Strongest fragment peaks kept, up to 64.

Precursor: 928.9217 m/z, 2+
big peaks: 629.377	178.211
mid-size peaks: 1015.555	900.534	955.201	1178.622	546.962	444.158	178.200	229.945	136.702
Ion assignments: y5 = 629.377, y8 +GTL = 900.534, y9 +D = 1015.555, y10 +Y = 1178.622
Proposed sequence: MDSTDEYDGTLPPFLR (90%)
Formula: C81H121N19O29S | Calculated mass: 1855.8298 Da | Bond coverage: 4 of 15 | Protein: LIM domain kinase 1 (LOC113494411, A0A7E5VJR4) | Location: 762-777

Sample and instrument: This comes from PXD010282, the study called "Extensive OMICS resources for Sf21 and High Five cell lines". Organisms in this study: Spodoptera frugiperda and Trichoplusia ni. Conditions of this sample: strain: High Five; material: cells; extract: tryptic peptides, high pH reversed-phase prefractionated; method: MaxQuant Andromeda peak list, HCD FTMS. Proteins were proteolysed with trypsin. The peak lists were processed by MaxQuant, which moves fragments of known charge to their 1+ m/z.